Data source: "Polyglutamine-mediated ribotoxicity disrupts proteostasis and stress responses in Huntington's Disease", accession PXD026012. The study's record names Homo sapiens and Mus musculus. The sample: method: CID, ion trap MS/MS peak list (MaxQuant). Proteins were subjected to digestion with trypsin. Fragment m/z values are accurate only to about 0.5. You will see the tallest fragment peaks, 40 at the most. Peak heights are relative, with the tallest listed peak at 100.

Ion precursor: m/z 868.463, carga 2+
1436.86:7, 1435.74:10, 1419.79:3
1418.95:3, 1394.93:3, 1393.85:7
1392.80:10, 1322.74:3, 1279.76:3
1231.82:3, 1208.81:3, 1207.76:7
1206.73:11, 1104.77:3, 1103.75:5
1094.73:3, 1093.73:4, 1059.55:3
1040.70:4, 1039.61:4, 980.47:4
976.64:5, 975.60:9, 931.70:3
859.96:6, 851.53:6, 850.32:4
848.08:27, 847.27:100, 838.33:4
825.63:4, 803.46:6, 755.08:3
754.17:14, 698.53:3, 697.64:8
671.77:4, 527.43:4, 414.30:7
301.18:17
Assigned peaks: 301.18 y3, 414.30 y4, 527.43 y5, 697.64 y7, 698.53 y7 M+1, 754.17 y13++, 975.60 y9, 976.64 y9 M+1, 1039.61 b7, 1103.75 y10, 1104.77 y10 M+1, 1231.82 y11, 1322.74 b10, 1435.74 b11, 1436.86 b11 M+1
Best candidate: [+43.0058]-WFQQKYDGIILPGK
How sure: 90%
Monoisotopic mass: 1734.9093 Da | Matched intensity: 30% | Backbone bonds with an ion: 8 of 13 | Source protein: Large ribosomal subunit protein uL5 (RPL11, P62913) | Protein's organism: Homo sapiens | Observed mass: 1734.911 Da | Order not shown by the fragments: F2-Q3, Y6-D7, G8-I9, P12-K14